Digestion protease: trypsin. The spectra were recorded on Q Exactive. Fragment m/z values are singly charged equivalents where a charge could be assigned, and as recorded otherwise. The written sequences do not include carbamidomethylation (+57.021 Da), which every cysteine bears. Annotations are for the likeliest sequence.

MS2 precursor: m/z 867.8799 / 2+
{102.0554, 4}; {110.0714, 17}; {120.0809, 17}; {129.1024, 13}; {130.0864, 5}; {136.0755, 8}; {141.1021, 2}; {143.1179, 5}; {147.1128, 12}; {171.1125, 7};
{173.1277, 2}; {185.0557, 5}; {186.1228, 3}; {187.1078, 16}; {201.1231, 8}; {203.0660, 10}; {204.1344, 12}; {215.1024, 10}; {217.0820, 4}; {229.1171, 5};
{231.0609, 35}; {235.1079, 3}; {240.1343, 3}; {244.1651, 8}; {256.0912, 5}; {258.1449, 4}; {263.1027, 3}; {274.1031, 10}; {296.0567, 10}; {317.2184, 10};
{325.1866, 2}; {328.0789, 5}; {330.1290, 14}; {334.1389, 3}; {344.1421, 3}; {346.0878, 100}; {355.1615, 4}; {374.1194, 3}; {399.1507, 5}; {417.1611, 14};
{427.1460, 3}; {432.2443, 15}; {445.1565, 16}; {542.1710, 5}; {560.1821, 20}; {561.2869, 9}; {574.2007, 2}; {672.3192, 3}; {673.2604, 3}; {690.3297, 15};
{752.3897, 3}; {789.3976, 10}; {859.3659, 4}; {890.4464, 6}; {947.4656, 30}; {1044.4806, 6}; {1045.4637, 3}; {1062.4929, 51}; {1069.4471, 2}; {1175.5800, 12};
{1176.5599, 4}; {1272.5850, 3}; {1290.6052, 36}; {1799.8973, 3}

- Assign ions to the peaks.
  imm. E (102.0554); y1-H2O (129.1024); y1-NH3 (130.0864); internal-LG-CO (143.1179); y1 (147.1128); internal-LG (171.1125); internal-TV-CO (173.1277); y2-H2O (186.1228); y2-NH3 (187.1078); internal-TV (201.1231); a2 (203.0660); y2 (204.1344); internal-DV (215.1024); internal-DI (229.1171); b2 (231.0609); internal-GTV-H2O (240.1343); internal-DGT-H2O (256.0912); internal-GTV (258.1449); internal-DGT (274.1031); y3 (317.2184); b3-H2O (328.0789); internal-DDV (330.1290); internal-DID (344.1421); b3 (346.0878); internal-EED (374.1194); a4 (417.1611); b4-H2O (427.1460); y4 (432.2443); b4 (445.1565); b5-H2O (542.1710); b5 (560.1821); y5 (561.2869); y6-H2O (672.3192); b6 (673.2604); y6 (690.3297); y7 (789.3976); p-NH3++ (859.3659); y8 (890.4464); y9 (947.4656); y10-H2O (1044.4806); y10-NH3 (1045.4637); y10 (1062.4929); y11 (1175.5800); y12-H2O (1272.5850); y12 (1290.6052)

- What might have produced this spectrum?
  1. DDDVDIDGTVEEDLGK (very high)

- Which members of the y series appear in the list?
  y1, y2, y3, y4, y5, y6, y7, y8, y9, y10, y11 and y12.

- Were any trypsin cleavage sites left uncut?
  Missed cleavages: none.